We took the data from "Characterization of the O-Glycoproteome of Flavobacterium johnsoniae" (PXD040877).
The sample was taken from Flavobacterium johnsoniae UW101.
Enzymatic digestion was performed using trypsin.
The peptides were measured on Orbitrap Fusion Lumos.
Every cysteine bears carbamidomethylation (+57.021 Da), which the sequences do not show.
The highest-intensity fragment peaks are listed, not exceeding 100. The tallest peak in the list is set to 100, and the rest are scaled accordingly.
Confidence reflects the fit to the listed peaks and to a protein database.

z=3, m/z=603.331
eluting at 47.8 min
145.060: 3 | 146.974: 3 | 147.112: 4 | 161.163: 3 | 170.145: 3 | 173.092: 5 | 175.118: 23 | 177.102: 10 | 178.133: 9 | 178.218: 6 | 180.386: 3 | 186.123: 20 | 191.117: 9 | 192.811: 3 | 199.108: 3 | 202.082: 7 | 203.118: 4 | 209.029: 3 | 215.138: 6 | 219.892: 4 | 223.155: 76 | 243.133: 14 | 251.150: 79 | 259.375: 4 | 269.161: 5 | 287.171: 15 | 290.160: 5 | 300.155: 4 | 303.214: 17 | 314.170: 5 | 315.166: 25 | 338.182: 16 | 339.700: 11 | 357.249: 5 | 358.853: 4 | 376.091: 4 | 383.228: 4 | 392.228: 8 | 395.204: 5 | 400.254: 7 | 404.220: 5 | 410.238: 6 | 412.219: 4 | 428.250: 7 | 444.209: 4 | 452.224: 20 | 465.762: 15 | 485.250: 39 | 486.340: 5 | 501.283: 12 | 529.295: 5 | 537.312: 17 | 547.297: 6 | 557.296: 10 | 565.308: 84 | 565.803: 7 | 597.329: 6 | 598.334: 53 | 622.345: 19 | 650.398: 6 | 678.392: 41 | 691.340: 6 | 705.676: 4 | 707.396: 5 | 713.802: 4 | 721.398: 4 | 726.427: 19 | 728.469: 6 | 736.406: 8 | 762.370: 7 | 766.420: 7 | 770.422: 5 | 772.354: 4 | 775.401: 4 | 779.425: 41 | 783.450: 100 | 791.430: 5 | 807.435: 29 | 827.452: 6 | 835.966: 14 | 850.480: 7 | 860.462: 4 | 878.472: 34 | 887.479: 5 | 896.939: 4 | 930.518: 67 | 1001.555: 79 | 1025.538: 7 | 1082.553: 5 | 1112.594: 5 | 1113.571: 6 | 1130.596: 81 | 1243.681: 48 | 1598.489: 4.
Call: HLSGGILEAFGKLFYR, probability 0.99
Monoisotopic mass: 1806.9781 Da | Backbone bonds with an ion: 14 of 15 | Protein match: Nicotinate-nucleotide adenylyltransferase (Fjoh_2441, A5FH54) | Species: Flavobacterium johnsoniae | Neutral mass: 1806.971 Da | Order not shown by the fragments: F14-Y15
What each peak is:
internal SG	145.060
y1	175.118
internal GK	186.123
internal SGG	202.082
internal LE-CO	215.138
a2	223.155
internal LE	243.133
b2	251.150
internal LEA	314.170
internal LSGG	315.166
b3	338.182
b7²⁺	339.700
y6²⁺	392.228
b4	395.204
b8²⁺	404.220
b5	452.224
y7²⁺	465.762
y3	485.250
y8²⁺	501.283
a6	537.312
b6-H2O	547.297
b6	565.308
y9²⁺	565.803
prec-H2O³⁺	597.329
y4	598.334
y10²⁺	622.345
a7	650.398
b7	678.392
y12²⁺	707.396
y5	726.427
y6-NH3	766.420
y14-H2O²⁺	770.422
y14²⁺	779.425
y6	783.450
b8	807.435
y15-NH3²⁺	827.452
y15²⁺	835.966
a9	850.480
b9-H2O	860.462
b9	878.472
y7	930.518
y8	1001.555
b10	1025.538
b11	1082.553
y9-H2O	1112.594
y9-NH3	1113.571
y9	1130.596
y10	1243.681